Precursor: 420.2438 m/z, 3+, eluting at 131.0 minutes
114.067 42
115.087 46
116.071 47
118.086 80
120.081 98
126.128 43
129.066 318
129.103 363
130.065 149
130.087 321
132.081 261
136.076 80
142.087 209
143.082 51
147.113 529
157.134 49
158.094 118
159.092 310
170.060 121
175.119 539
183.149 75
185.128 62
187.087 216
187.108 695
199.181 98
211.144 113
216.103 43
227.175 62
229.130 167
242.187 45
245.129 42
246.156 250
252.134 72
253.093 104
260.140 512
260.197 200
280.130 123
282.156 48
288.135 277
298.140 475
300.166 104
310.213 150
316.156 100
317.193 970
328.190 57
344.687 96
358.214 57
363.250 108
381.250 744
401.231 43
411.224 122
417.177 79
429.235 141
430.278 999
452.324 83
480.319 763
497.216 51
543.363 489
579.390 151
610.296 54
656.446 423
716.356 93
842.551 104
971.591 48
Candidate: TWEK[Carboxymethyl]LLLAAR (75%)
Precursor neutral mass: 1257.710 Da
What each peak is:
mz,ion
115.09,internal-AA-CO
143.08,internal-AA
157.13,internal-LA-CO
158.09,y1-NH3
159.09,Imm-W
175.12,y1
185.13,internal-LA
199.18,internal-LL-CO
227.18,internal-LL
229.13,y2-NH3
246.16,y2
260.14,a2
288.14,b2
300.17,y3-NH3
317.19,y3
411.22,internal-EK[Carboxymethyl]L-H2O
417.18,b3
429.24,internal-EK[Carboxymethyl]L
430.28,y4
543.36,y5
656.45,y6
716.36,b5
842.55,y7
971.59,y8

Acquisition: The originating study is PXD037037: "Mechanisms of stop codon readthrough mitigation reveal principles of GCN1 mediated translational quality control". Species listed for the study: Caenorhabditis elegans and Homo sapiens. Digestion enzyme: trypsin. Acquired on Q Exactive HF with HCD.